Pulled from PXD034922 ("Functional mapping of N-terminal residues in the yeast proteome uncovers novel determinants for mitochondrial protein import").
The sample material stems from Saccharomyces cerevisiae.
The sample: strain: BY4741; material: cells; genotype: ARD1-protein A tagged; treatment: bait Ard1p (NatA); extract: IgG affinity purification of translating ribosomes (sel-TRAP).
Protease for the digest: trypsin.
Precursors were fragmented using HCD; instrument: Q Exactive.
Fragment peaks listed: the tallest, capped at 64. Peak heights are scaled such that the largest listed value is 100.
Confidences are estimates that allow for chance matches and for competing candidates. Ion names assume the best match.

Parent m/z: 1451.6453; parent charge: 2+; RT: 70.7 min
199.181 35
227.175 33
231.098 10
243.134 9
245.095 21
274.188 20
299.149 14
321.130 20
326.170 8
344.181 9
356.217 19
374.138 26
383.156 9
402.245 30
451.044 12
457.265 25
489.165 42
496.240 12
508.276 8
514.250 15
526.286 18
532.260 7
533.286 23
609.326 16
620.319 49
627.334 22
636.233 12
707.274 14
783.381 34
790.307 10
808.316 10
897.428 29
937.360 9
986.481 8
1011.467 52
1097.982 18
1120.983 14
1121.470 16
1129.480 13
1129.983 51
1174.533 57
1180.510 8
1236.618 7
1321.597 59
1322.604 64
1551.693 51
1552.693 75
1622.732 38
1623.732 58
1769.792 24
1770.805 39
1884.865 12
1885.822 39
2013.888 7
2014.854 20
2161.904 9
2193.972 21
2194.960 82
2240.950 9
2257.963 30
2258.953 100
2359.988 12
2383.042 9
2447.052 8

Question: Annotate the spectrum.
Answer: 199.181 a2 | 227.175 b2 | 231.098 internal ET | 243.134 internal IE | 245.095 internal PM(ox) | 274.188 y2 | 326.170 internal IET-H2O | 344.181 internal IET | 356.217 b3 | 374.138 internal PM(ox)E | 402.245 y3 | 457.265 b4 | 489.165 internal PM(ox)ED | 526.286 b5-H2O | 533.286 y4 | 620.319 y5 | 627.334 b6-H2O | 636.233 internal PM(ox)EDF | 707.274 internal PM(ox)EDFA | 783.381 y6 | 897.428 y7 | 1011.467 y8 | 1129.480 y18(2+) | 1174.533 y9 | 1321.597 y10 | 1322.604 y10 13C | 1551.693 y12 | 1552.693 y12 13C | 1622.732 y13 | 1623.732 y13 13C | 1769.792 y14 | 1770.805 y14 13C | 2257.963 y18

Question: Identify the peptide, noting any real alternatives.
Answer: LIETSTPM(ox)EDFATEFYNNYSMQVR [98%]

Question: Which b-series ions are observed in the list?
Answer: b2, b3 and b4.

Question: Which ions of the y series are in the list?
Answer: y2, y3, y4, y5, y6, y7, y8, y9, y10, y12, y13, y14 and y18.

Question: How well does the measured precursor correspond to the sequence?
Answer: A theoretical m/z of 1451.6491 puts the error at -2.6 ppm.